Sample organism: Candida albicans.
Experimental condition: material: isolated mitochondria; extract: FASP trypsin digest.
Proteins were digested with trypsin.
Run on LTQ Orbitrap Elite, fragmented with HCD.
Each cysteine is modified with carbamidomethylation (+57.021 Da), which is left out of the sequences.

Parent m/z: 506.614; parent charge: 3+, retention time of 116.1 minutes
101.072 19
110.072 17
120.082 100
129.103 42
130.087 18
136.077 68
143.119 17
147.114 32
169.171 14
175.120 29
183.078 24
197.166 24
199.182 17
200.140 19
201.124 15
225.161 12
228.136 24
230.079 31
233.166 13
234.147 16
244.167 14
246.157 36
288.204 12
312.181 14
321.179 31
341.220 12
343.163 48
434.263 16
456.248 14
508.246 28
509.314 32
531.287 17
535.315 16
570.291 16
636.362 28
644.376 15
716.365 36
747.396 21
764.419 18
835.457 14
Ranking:
1) NDLLNIAQTTLSSK, probability 99%
Modifications: none
Elemental formula: C64H112N18O24
Matched intensity: 40%
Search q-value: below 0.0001
Order taken from the database: N1-D2
Fragment assignments: 147.11 y1, 234.15 y2, 321.18 y3, 434.26 y4, 535.32 y5, 636.36 y6, 764.42 y7, 835.46 y8, 230.08 b2, 343.16 b3, 456.25 b4, 570.29 b5, 129.10 y1-H2O, 130.09 y1-NH3, 747.40 y7-NH3, 341.22 int LLN, 101.07 imm(Q)